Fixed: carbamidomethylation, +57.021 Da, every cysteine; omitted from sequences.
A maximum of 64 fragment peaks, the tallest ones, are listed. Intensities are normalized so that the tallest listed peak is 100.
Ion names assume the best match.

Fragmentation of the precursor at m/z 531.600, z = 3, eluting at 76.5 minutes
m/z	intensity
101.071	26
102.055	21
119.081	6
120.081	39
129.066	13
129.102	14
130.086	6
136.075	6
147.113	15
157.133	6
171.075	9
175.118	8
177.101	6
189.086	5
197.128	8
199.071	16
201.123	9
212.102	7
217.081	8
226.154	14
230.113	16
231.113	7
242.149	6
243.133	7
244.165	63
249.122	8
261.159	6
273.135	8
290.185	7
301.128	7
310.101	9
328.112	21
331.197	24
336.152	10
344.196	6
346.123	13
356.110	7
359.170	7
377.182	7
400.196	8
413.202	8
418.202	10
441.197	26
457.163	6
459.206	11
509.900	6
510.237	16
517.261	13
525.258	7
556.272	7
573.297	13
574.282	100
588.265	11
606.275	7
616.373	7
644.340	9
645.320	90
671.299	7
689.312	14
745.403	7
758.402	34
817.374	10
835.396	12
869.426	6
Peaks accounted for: 101.071 (imm Q), 102.055 (a1), 120.081 (imm F), 129.066 (int AG), 129.102 (y1-18), 130.086 (y1-17), 147.113 (y1), 189.086 (a2), 199.071 (b2-18), 212.102 (int TQ-18), 217.081 (b2), 226.154 (y2-18), 230.113 (int TQ), 231.113 (int FT-18), 242.149 (int QL), 243.133 (int EL), 244.165 (y2), 249.122 (int FT), 261.159 (int LF), 328.112 (b3-18), 331.197 (y3), 346.123 (b3), 359.170 (int FTQ-18), 377.182 (int FTQ), 441.197 (b4-18), 459.206 (b4), 517.261 (y5), 556.272 (y6-18), 574.282 (y6), 588.265 (b5-18), 606.275 (b5), 645.320 (y7), 689.312 (b6-18), 758.402 (y8), 817.374 (b7-18)
Assignment: ESELFTQLAGGQ(+0.98)SPK
Estimated probability: 95%
Modifications: deamidation on Q12; Elemental formula: C69H109N17O26; Calculated monoisotopic mass: 1591.7730 Da; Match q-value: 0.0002; Source protein: carbonic anhydrase (AXG93_1865s1160, A0A176WG83); Location: 164-178

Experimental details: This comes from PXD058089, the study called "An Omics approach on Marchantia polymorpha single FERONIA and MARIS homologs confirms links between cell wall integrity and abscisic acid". Taxon: Marchantia polymorpha. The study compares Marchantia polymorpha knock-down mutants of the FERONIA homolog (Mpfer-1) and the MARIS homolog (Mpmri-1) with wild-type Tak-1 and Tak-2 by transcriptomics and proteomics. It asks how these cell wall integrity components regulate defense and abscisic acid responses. Conditions of this sample: run type: fraction series; material: thallus with rhizoids; pooled conditions: Tak-1, Tak-2, Mpfer-1, Mpmri-1; extract: strong cation exchange fractionation; fraction: SCX fraction 5. Proteolysis: trypsin. Mass spectrometer Q Exactive Plus, fragmentation HCD.